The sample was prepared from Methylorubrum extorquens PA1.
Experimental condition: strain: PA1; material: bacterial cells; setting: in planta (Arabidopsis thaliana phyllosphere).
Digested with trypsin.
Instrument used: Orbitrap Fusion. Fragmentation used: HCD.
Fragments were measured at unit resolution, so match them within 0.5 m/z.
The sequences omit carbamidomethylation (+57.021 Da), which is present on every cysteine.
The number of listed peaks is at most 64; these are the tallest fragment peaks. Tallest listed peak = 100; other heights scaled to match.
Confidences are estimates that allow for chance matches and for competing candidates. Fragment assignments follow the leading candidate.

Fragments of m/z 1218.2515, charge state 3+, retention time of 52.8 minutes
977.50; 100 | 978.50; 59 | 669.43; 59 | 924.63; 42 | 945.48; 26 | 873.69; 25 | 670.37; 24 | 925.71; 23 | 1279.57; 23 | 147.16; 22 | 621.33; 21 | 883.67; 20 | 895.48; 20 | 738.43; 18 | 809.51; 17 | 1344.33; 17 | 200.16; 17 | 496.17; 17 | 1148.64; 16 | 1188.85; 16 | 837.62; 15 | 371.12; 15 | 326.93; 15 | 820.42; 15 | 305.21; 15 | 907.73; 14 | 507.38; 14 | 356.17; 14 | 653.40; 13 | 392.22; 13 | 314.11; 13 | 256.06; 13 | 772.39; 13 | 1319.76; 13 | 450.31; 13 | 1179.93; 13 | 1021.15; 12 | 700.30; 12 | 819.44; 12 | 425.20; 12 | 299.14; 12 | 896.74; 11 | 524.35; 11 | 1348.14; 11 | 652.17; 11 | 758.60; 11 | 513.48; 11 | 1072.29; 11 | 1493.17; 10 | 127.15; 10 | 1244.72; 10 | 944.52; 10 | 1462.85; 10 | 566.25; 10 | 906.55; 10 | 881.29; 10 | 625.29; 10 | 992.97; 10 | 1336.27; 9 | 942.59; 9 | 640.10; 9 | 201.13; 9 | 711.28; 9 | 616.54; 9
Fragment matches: 147.16 y1; 305.21 y3; 392.22 y4; 621.33 y6; 977.50 y10; 1148.64 y11; 1319.76 y13; 944.52 y20++; 299.14 b3; 356.17 b4; 669.43 b7; 837.62 b9; 924.63 b10; 883.67 b19++; 524.35 b6-NH3; 819.44 b9-H2O; 820.42 b9-NH3; 906.55 b10-H2O; 809.51 a9; 200.16 a2 or y2-H2O; 738.43 a8 or y15++; 670.37 b7 13C; 925.71 b10 13C; 978.50 y10 13C
Candidate peptides:
1. NLAGGQQPASPGTVGAMNNVGAGQGVGNK[Carbamyl]PGSDQTSSAK - about even